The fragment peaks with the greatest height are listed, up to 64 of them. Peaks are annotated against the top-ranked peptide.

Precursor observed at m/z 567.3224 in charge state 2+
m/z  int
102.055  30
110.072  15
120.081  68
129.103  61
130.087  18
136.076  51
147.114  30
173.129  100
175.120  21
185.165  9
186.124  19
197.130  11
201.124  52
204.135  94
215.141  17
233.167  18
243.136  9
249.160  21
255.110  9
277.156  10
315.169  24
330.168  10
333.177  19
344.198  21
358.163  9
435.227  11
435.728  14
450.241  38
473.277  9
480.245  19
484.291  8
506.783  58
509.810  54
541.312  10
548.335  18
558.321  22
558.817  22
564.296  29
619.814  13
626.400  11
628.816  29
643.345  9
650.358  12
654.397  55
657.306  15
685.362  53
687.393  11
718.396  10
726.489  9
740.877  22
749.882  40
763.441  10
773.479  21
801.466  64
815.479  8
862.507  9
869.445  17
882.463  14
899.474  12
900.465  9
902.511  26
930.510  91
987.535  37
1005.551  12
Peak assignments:
- 102.055: imm. E
- 120.081: imm. F
- 129.103: y1-H2O
- 130.087: y1-NH3
- 147.114: y1
- 186.124: y2-H2O
- 204.135: y2
- 255.110: b2-NH3
- 315.169: y3-H2O
- 333.177: y3
- 480.245: y4
- 484.291: b4
- 509.810: y9²⁺
- 541.312: b5
- 558.321: p-H2O²⁺
- 626.400: a6
- 650.358: y6
- 654.397: b6
- 763.441: y7
- 801.466: b7
- 862.507: y8
- 902.511: a8
- 930.510: b8
- 987.535: b9
Top hit: DRVLGLFEGK
Conf.: 99%
Modified residues: none
Chemical formula: C51H84N14O15
Monoisotopic mass: 1132.6241 Da
Error: +5.5 ppm
Matched intensity: 48%
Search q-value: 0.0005
Precursor neutral mass: 1132.630 Da

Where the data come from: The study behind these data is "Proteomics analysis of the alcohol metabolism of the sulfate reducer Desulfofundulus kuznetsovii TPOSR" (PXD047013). Organism: Desulfofundulus sp. TPOSR. Experimental condition: strain: TPOSR (DSM 110707); genome: GCF_011393055.1; material: cells; treatment: methanol (20 mM) as electron donor; time: mid-exponential phase. Enzyme used for proteolysis: trypsin. Note that the data were acquired on Orbitrap Exploris 480 with HCD fragmentation.